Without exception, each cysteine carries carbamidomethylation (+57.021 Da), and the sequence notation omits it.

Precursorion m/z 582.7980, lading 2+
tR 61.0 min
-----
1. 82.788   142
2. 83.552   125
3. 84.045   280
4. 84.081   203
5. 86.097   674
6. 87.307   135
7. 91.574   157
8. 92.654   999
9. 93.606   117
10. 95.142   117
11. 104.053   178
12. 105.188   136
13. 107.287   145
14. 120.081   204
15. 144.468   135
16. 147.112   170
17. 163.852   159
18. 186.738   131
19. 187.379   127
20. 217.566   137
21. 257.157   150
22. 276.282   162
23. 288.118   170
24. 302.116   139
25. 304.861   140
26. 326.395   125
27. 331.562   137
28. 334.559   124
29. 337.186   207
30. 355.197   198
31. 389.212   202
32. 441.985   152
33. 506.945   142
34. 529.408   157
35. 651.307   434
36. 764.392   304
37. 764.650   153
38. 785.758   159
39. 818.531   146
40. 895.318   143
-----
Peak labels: 86.097 -> immonium L/I; 651.307 -> y6; 764.392 -> y7; 84.045 -> immonium E-H2O; 120.081 -> immonium F; 84.081 -> immonium K-NH3; 389.212 -> y4; 288.118 -> b3; 147.112 -> y1
Hits:
1) EGTLLFDGNAK: 99%
Modified residues: none | Monoisotopic mass: 1163.5823 Da | Matched intensity: 33% | Bonds covered: 5 of 10 | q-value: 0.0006 | Taxon: Sparus aurata | Order not shown by the fragments: E1-T3, F6-D7, G8-A10

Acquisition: Origin (species): Sparus aurata. The proteins were cleaved with trypsin. The mass spectrometer was Q Exactive.